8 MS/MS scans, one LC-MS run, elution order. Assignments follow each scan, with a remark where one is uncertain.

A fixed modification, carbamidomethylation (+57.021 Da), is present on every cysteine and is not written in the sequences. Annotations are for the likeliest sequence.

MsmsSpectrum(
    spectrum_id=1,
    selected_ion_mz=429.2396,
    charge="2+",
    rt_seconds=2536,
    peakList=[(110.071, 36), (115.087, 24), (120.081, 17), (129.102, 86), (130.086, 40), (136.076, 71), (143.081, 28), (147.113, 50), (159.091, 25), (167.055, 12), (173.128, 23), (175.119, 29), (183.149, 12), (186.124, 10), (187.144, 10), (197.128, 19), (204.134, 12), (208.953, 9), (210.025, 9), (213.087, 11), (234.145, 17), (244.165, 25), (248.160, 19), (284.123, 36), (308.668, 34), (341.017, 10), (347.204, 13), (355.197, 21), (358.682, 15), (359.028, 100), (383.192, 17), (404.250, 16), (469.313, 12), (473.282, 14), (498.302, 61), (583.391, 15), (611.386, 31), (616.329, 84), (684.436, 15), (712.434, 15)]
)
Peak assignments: a2 = 115.087, y1-18 = 129.102, y1-17 = 130.086, b2 = 143.081, y1 = 147.113, y2 = 234.145, internal PDA = 284.123, y6^2+ = 308.668, internal AVPD = 383.192, y4 = 404.250, y6 = 616.329
Plausible peptides:
1) AAVPDAVSK	85%
Modifications: none; Measured neutral mass: 856.465 Da

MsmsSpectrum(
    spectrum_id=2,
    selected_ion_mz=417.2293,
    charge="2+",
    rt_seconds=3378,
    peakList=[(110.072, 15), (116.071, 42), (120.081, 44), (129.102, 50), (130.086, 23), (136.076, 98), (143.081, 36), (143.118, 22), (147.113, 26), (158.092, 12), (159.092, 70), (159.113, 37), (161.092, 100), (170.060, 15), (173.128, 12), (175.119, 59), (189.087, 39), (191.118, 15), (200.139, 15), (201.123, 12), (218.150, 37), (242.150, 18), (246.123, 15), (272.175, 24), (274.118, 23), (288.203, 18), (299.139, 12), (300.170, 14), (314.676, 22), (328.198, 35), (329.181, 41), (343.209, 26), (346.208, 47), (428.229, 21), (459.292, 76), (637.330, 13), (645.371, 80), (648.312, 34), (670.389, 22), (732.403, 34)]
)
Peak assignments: y1-18 = 129.102, y1-17 = 130.086, y1 = 147.113, imm. W = 159.092, a2 = 161.092, b2 = 189.087, y2-18 = 200.139, y2-17 = 201.123, y2 = 218.150, internal IQ = 242.150, internal SW-28 = 246.123, internal WI-28 = 272.175, internal SW = 274.118, internal WI = 300.170, y5-17^2+ = 314.676, y3-18 = 328.198, y3-17 = 329.181, y3 = 346.208, internal WIQ = 428.229, y4 = 459.292, y5 = 645.371, y6 = 732.403
Plausible peptides:
1) TSWIQAK	98%
Modifications: none; Measured neutral mass: 832.444 Da

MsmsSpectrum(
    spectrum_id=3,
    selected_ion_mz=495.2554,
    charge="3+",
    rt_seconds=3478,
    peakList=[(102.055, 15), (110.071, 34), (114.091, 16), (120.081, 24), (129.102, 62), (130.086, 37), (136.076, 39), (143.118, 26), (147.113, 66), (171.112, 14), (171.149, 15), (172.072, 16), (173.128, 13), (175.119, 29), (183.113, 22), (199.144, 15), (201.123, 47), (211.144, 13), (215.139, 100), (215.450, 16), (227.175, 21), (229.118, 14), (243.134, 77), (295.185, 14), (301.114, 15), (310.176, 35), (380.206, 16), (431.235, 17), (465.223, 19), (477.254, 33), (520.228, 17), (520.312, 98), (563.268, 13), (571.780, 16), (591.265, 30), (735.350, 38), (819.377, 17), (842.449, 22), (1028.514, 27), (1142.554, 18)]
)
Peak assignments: none made
Plausible peptides: not identified
Measured neutral mass: 1482.744 Da

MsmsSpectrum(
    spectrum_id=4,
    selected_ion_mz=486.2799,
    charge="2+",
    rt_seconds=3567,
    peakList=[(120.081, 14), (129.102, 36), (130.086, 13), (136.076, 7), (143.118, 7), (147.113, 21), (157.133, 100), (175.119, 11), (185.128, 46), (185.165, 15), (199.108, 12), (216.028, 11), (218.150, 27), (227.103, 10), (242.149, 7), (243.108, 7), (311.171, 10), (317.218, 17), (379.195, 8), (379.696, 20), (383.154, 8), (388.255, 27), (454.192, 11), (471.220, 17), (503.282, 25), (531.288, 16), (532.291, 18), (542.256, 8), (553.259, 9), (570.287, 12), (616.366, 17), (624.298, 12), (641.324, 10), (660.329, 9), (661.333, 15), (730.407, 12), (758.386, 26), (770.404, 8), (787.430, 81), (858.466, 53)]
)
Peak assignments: y1-18 = 129.102, y1-17 = 130.086, y1 = 147.113, a2 = 157.133, b2 = 185.128, y2 = 218.150, b3 = 242.149, y3 = 317.218, y4 = 388.255, y8 = 730.407, y9-17 = 770.404, y9 = 787.430, y10 = 858.466
Plausible peptides:
1) LAGEAAAAVAK	95%
Modifications: none; Measured neutral mass: 970.545 Da

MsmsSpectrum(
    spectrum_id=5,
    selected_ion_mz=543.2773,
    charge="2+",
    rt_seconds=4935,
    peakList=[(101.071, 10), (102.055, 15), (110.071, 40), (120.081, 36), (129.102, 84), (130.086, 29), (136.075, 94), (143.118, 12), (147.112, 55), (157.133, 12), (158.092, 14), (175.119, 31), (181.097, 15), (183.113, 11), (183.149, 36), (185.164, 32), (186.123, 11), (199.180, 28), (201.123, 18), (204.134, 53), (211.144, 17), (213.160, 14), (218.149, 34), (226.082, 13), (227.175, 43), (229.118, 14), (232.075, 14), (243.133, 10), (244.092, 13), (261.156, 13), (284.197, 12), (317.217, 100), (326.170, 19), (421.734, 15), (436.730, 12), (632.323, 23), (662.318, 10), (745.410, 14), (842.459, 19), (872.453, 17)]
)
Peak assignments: a1 = 102.055, y1-18 = 129.102, y1-17 = 130.086, y1 = 147.112, y2-17 = 201.123, y2 = 218.149, b2-18 = 226.082, b2 = 244.092, internal PLD = 326.170, y8^2+ = 421.734, y6 = 632.323, y7 = 745.410, y8 = 842.459
Plausible peptides:
1) ENPLDIADAK	90%
Modifications: none; Measured neutral mass: 1084.540 Da

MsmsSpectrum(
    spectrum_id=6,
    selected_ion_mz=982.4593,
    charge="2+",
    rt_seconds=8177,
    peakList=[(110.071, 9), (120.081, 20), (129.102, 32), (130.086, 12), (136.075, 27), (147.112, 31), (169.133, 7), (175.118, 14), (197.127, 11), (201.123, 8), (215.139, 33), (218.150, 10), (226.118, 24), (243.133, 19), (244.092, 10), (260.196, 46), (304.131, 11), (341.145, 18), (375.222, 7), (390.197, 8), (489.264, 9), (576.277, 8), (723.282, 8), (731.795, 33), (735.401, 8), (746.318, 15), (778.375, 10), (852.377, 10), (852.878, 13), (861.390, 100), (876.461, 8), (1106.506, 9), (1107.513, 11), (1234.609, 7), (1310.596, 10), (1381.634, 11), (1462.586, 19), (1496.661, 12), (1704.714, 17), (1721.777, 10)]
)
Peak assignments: none made
Plausible peptides: no peptide assigned
Measured neutral mass: 1962.904 Da

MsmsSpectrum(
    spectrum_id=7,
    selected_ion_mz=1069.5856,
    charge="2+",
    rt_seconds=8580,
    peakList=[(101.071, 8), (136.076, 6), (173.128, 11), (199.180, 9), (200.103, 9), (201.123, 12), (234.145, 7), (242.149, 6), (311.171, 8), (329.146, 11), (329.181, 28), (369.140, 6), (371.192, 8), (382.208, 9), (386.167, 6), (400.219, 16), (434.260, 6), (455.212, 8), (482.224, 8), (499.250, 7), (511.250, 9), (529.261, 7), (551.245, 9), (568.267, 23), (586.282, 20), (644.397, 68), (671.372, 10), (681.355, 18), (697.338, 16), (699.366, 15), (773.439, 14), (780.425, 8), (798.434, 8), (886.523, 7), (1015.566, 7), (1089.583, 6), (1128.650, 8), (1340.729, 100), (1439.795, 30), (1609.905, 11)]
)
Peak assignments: none made
Plausible peptides: unassigned
Measured neutral mass: 2137.157 Da

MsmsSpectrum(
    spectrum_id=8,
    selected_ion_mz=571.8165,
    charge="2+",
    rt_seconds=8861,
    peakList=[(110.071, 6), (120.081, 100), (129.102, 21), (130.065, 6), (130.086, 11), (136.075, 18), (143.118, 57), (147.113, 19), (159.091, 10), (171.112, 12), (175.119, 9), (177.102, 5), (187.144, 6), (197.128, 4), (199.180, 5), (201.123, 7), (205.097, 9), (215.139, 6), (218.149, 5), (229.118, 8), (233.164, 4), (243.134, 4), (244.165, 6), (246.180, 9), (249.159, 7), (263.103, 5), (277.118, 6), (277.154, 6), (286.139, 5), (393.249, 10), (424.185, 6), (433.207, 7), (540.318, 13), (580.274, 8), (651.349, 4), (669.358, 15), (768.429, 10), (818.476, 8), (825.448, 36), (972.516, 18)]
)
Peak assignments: imm. F = 120.081, y1-18 = 129.102, y1-17 = 130.086, a2 = 143.118, y1 = 147.113, b2 = 171.112, internal FG-28 = 177.102, internal VE-28 = 201.123, internal FG = 205.097, internal VE = 229.118, y2 = 246.180, internal EF = 277.118, internal GVE = 286.139, y3 = 393.249, internal EFF = 424.185, internal FGVE = 433.207, y4 = 540.318, y5-18 = 651.349, y5 = 669.358, y6 = 768.429, y7 = 825.448, y8 = 972.516
Plausible peptides:
1) GIFGVEFFVK	99%
Modifications: none; Measured neutral mass: 1141.618 Da

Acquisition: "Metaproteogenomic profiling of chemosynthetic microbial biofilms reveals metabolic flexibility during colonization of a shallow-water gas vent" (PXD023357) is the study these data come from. Experimental condition: organism: microbial mat metagenome (Epsilon- and Gammaproteobacteria); material: filamentous microbial biofilm; setting: shallow-water marine gas vent, about 3 m depth; extract: total protein, Laemmli buffer and urea, in-gel trypsin digest; method: label-free nanoLC-MS/MS, C18, Q Exactive HF, data-dependent acquisition. Digestion protease: trypsin.